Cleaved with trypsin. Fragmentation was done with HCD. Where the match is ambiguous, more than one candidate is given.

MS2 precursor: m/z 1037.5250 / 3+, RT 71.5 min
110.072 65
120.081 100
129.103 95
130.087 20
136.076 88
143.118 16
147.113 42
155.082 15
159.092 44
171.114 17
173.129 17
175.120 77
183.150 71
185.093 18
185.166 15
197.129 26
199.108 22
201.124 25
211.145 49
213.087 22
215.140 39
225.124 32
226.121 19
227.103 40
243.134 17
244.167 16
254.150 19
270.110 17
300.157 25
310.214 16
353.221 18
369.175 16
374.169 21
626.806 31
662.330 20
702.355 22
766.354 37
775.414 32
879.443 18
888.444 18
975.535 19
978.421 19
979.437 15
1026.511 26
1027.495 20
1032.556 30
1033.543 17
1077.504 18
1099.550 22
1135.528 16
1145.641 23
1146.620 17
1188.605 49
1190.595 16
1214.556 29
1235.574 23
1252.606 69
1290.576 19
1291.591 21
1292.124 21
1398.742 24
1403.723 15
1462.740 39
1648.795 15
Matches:
1. HPDAQIISLGIGDTTEPIPEFISSAM(ox)AQR [strong, 90%]
Modifications: oxidation on M26
Chemical formula: C135H216N36O46S
Explained intensity: 38%
Cleavages seen: 11 of 28
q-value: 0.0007
Observed mass: 3109.553 Da
Order not fixed by the main ion series: H1-I6, S8-L9, G12-E16, P17-I18, P19-E20, S23-Q28
Explained peaks:
  175.120 y1
  766.354 y7
  879.443 y8
  1026.511 y9
  1252.606 y11
  626.806 y11²⁺
  1462.740 y13
  662.330 b6
  775.414 b7
  975.535 b9
  1032.556 b10
  1145.641 b11
  702.355 y7-CH4SO
  1188.605 y11-CH4SO
  1235.574 y11-NH3
  1398.742 y13-CH4SO
  888.444 y16-H2O²⁺
  110.072 immonium H
  120.081 immonium F